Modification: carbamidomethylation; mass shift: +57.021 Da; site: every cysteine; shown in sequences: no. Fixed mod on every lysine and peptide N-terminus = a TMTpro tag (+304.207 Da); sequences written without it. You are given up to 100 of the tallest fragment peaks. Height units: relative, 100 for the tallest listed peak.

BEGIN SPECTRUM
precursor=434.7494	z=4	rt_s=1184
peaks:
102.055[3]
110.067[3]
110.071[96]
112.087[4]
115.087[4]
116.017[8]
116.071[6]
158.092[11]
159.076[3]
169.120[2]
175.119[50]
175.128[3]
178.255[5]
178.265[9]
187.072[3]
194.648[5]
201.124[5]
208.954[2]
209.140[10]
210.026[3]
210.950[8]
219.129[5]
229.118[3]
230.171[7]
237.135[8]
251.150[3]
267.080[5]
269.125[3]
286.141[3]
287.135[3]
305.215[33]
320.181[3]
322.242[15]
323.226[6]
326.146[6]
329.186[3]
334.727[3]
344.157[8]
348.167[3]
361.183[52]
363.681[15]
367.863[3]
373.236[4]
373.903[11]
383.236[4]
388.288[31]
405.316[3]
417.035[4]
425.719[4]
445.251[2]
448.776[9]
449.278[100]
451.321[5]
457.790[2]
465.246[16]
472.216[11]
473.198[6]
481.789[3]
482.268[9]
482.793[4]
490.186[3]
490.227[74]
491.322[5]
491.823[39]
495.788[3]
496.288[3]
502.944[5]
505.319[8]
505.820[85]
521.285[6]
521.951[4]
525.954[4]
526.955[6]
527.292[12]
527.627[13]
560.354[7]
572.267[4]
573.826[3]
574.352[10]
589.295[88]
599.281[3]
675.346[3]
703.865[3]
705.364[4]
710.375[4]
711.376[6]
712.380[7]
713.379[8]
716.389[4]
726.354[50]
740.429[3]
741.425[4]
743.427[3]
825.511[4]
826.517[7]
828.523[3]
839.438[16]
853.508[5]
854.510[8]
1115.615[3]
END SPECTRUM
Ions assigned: 175.119 -> y1; 361.183 -> y3; 490.227 -> y4; 589.295 -> y5; 726.354 -> y6; 363.681 -> y6^2; 839.438 -> y7; 465.246 -> b1; 449.278 -> b2^2; 505.820 -> b3^2; 574.352 -> b4^2; 383.236 -> b4^3; 158.092 -> y1-17; 287.135 -> y2-17; 344.157 -> y3-17; 472.216 -> y4-18; 473.198 -> y4-17; 572.267 -> y5-17; 159.076 -> EG-28 internal; 187.072 -> EG internal; 201.124 -> VE-28 internal; 209.140 -> HV-28 internal; 229.118 -> VE internal; 237.135 -> HV internal; 251.150 -> LH internal; 286.141 -> VEG internal; 102.055 -> E immonium; 110.071 -> H immonium; 112.087 -> R-17 immonium; 305.215 -> tag ion
Sequence: CKLHVEGER (firm, 99%)
Precursor mass error: -0.6 ppm; Explained intensity: 65%; Bonds covered: 7 of 8; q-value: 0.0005; Protein: Laminin subunit beta-1 (Lamb1, P02469); Position in protein: 428-436; Taxon: Mus musculus; Order taken from the database: G7-E8

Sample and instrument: In terms of species, the sample is from Mus musculus. Sample details: material: heart. The digestion used trypsin. Recorded with HCD fragmentation (instrument: Orbitrap Fusion Lumos).